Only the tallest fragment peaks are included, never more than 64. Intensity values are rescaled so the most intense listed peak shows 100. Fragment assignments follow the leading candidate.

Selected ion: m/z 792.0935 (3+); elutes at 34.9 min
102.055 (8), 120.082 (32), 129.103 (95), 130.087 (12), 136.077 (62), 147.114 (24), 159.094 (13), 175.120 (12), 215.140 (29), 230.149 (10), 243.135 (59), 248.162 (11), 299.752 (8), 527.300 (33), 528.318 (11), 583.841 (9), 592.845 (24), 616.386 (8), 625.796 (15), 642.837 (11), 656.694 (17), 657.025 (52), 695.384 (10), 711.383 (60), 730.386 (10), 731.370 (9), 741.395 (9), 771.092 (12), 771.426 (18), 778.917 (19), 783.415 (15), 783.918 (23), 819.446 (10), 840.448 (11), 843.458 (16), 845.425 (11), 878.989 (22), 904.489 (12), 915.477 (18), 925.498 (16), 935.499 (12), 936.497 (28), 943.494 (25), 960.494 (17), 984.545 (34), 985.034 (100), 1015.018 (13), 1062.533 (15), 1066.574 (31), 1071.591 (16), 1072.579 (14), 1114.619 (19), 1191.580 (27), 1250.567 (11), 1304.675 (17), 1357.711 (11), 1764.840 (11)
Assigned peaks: no assignments
Potential peptides: unassigned

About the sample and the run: The biological source of the sample is Acididesulfobacillus acetoxydans. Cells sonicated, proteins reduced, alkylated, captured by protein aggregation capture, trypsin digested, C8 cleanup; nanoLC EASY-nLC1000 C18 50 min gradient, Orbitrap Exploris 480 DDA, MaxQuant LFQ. Sample details: strain: DSM 29876; material: cells; medium: anoxic basal medium with glycerol and yeast extract; time: mid-exponential phase; treatment: nitrate as electron acceptor (20 mM nitrate). Proteins were digested with trypsin. Acquisition: HCD on Orbitrap Exploris 480.